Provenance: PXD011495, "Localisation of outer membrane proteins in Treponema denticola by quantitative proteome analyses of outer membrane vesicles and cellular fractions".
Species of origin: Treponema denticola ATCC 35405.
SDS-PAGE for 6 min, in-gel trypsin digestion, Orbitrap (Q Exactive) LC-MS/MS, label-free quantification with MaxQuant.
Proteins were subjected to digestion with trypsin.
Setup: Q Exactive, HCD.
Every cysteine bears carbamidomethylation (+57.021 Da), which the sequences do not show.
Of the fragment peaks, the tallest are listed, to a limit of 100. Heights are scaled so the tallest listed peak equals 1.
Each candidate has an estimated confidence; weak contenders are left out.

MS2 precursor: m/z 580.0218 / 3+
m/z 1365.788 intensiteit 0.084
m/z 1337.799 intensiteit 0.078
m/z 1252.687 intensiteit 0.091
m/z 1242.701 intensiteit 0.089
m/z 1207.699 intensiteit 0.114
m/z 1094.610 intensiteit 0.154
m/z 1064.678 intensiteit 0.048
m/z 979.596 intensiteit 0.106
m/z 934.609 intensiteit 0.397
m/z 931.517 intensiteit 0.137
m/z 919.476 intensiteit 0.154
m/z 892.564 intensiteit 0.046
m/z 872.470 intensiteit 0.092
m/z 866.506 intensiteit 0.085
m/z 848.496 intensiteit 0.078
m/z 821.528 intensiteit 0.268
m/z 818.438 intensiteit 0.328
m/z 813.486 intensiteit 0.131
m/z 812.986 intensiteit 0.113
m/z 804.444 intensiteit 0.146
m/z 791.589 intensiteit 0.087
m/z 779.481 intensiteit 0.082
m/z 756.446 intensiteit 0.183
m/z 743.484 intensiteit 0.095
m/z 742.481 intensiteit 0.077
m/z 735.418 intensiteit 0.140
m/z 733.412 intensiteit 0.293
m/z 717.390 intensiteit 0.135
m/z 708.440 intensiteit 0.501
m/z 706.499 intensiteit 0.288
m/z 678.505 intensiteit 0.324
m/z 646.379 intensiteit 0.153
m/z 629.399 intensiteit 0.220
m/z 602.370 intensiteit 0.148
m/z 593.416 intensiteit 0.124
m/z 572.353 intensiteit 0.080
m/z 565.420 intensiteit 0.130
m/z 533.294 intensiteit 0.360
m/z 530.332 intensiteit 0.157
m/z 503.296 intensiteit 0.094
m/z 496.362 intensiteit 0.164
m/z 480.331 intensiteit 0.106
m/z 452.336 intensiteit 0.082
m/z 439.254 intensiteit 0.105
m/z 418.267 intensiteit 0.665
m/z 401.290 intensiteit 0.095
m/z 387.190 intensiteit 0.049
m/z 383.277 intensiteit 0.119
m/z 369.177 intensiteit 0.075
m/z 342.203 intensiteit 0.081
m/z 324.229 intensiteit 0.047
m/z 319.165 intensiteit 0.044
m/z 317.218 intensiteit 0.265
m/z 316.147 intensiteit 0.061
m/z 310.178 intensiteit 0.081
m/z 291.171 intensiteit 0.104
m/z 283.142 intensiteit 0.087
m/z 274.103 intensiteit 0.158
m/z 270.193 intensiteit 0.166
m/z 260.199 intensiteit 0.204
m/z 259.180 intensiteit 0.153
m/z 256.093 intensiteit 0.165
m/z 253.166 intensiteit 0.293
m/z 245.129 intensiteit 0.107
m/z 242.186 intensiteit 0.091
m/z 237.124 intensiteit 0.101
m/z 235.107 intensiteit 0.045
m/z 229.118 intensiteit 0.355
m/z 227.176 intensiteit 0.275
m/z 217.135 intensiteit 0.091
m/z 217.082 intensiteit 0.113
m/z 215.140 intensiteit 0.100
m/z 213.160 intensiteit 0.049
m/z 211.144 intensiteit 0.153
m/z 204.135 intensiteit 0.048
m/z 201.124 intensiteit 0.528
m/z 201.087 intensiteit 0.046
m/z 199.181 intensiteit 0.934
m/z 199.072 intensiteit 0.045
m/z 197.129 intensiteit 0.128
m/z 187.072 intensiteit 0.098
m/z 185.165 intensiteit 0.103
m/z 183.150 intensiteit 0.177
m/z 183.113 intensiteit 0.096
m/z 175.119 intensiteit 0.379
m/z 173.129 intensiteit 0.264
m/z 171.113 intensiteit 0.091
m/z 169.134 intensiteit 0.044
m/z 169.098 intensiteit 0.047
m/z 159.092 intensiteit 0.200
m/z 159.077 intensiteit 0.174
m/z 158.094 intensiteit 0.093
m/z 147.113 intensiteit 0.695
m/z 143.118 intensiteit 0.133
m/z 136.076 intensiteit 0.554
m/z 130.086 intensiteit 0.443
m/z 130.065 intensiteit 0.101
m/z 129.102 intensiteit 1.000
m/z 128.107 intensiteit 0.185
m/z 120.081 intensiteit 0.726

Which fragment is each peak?
ion	m/z
y1+	147.113
y2+	260.199
y3+	317.218
y4+	418.267
y5+	533.294
y6+	646.379
y7+	733.412
y8+	804.444
y9+	919.476
y12+	1242.701
y14++	756.446
y15++	812.986
b2+	227.176
b4+	496.362
b5+	593.416
b6+	706.499
b8+	934.609
y1-H2O+	129.102
y1-NH3+	130.086
y2-H2O+	242.186
y4-NH3++	201.124
b7-H2O++	401.290
a2+	199.181
a5+	565.420
a6+	678.505
internal-DAS-H2O	256.093
internal-DAS	274.103
internal-PLL	324.229
internal-LLD	342.203
internal-LLR	383.277
internal-LDAS	387.190
internal-PLLD	439.254
internal-LLRP	480.331
y15++ isotope	813.486

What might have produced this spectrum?
  ILLRPLLDASIDTGLK [99%]

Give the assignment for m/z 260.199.
Identity of m/z 260.199: y2+ - the last 2 residues (LK), charge 1+.